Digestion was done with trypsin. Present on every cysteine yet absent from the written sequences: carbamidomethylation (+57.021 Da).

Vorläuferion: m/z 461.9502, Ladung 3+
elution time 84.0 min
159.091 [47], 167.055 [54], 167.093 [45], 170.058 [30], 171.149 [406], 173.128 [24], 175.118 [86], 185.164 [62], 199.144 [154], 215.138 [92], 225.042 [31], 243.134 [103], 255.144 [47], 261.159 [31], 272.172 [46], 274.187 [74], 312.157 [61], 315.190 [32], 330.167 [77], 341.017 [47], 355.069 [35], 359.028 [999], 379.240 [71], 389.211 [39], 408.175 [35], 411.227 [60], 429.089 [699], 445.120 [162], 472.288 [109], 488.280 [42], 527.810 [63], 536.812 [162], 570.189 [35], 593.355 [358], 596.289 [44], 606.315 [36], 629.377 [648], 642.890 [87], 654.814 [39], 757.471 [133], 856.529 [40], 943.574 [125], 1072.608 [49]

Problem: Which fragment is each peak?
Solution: 175.118 [y1]; 272.172 [y2]; 629.377 [y5]; 315.190 [y5(2+)]; 757.471 [y6]; 379.240 [y6(2+)]; 856.529 [y7]; 943.574 [y8]; 472.288 [y8(2+)]; 1072.608 [y9]; 536.812 [y9(2+)]; 593.355 [y10(2+)]; 642.890 [y11(2+)]; 199.144 [b2]; 255.144 [y2-NH3]; 527.810 [y9-H2O(2+)]; 171.149 [a2]; 215.138 [internal IE-CO]; 243.134 [internal IE]; 261.159 [internal FL]; 312.157 [internal IES-H2O]; 330.167 [internal IES]

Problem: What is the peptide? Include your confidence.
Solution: VVIESVKPFLPR, confident

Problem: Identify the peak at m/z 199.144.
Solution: The ion at m/z 199.144 is b2, corresponding to the first 2 residues (VV), charge 1+.